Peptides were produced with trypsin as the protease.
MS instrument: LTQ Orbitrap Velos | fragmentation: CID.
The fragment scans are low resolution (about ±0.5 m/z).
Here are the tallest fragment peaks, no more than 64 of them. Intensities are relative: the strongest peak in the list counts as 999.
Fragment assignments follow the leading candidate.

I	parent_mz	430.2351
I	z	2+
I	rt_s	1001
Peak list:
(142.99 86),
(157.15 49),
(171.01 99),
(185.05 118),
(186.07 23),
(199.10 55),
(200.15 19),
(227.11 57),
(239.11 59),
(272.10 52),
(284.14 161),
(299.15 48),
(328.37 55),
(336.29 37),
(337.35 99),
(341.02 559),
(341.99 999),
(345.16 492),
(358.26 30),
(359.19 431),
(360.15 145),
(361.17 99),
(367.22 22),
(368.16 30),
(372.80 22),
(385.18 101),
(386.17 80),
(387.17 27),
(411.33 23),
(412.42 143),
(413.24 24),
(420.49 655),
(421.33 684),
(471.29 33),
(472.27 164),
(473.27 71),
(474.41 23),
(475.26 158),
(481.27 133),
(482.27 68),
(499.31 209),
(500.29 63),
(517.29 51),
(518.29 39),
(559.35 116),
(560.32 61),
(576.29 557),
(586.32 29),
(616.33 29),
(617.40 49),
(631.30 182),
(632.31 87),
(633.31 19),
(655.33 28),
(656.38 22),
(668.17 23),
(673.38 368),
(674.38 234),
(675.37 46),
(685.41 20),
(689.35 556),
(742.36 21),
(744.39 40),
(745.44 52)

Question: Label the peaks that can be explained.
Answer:
y3: 361.17
y4: 475.26
y5: 576.29
y6: 689.35
y6++: 345.16
b2: 171.01
b3: 284.14
b4: 385.18
b5: 499.31
b7: 685.41
y1-H2O: 157.15
b4-H2O: 367.22
b5-H2O: 481.27
a2: 142.99
a5: 471.29
prec-H2O++: 421.33
b5 isotope: 500.29

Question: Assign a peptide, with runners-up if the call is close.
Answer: GIITNGER (near certain, 98%)

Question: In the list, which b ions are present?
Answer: b2, b3, b4, b5 and b7.

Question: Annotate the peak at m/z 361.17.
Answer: m/z 361.17 is identified as y3, representing the last 3 residues (GER), charge 1+.

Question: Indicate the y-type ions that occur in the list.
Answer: y3, y4, y5 and y6.

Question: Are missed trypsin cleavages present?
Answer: No, none.